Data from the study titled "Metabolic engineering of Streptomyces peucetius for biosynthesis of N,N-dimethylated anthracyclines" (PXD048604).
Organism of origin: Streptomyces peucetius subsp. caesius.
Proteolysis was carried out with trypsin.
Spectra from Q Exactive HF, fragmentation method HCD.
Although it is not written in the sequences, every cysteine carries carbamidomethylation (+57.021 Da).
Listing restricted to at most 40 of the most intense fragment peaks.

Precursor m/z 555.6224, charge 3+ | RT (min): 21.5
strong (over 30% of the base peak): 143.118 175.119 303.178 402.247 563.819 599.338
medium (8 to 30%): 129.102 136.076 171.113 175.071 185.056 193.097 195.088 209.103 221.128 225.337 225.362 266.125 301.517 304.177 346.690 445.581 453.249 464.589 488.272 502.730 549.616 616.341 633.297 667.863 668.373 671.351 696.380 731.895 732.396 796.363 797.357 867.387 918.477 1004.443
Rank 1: DSAGHATVVRPGDVQR
How sure: confident, 99%
Chemical formula: C68H113N25O24
Calculated monoisotopic mass: 1663.8390 Da
Error: +3.8 ppm
Share of listed intensity explained: 56%
Bond coverage: 9 of 15
Protein match: Pirin family protein (OGH68_10870, A0ABY6I858)
Measured neutral mass: 1663.845 Da
Residues the ladder does not order: D1-S2, T7-R10, P11-D13
Peaks accounted for: 175.12 -> y1 | 303.18 -> y2 | 402.25 -> y3 | 671.35 -> y6 | 563.82 -> y10(2+) | 599.34 -> y11(2+) | 667.86 -> y12(2+) | 696.38 -> y13(2+) | 464.59 -> y13(3+) | 731.90 -> y14(2+) | 185.06 -> b2-H2O | 175.07 -> a2 | 549.62 -> p-H2O(3+) | 195.09 -> GH internal | 209.10 -> HA internal | 266.13 -> AGH internal | 732.40 -> y14(2+) M+1